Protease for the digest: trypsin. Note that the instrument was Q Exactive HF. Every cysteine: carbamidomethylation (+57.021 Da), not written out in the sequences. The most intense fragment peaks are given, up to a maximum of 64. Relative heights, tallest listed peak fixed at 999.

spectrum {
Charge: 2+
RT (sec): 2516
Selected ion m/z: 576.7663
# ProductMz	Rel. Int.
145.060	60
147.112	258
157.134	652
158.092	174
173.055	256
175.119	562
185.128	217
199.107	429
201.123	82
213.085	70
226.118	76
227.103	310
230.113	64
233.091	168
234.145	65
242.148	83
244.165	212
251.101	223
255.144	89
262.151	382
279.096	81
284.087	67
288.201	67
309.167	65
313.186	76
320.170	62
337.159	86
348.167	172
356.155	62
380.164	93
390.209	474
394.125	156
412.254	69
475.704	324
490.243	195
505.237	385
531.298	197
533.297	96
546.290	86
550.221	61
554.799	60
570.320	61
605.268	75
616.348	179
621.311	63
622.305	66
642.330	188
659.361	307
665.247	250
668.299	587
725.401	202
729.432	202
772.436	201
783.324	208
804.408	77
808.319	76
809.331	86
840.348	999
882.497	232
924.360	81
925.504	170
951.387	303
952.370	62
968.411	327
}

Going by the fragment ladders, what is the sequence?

The precursor appears at m/z 576.7663 with charge 2+; its neutral mass is 1151.518 Da.

y ladder from the C-terminus, baseline water + proton = 19.018:
y1 175.119: +156.101 = R
y2 262.151: +87.032 = S
y3 390.209: +128.058 = Q
y4 505.237: +115.028 = D
y5 668.299: +163.062 = Y
y6 783.324: +115.025 = D
y7 840.348: +57.024 = G
y8 968.411: +128.063 = Q
Gap between the last y ion and the whole peptide (MH+): 184.11 = possibly A + L/I (order not shown)

b series, read from the N-terminus, starting from a proton (1.007):
b2 185.128: +184.121 = possibly A + L/I (order not shown)
b3 313.186: +128.058 = Q

From these steps alone: <gap 184.121>QGDYDQSR.

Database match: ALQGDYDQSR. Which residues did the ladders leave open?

Gap 184.121 -> AL (184.121)
The whole peptide comes to 1151.521 Da, against 1151.518 measured.

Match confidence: 0.99
Ion assignments: 840.348 [y7] | 157.134 [a2] | 668.299 [y5] | 175.119 [y1] | 390.209 [y3] | 505.237 [y4] | 262.151 [y2] | 968.411 [y8] | 475.704 [y8-18^2] | 951.387 [y8-17] | 173.055 [internal-GD] | 251.101 [internal-DY-28] | 185.128 [b2] | 783.324 [y6] | 158.092 [y1-17] | 394.125 [internal-DYD] | 242.148 [internal-LQ] | 279.096 [internal-DY] | 313.186 [b3] | 145.060 [internal-GD-28]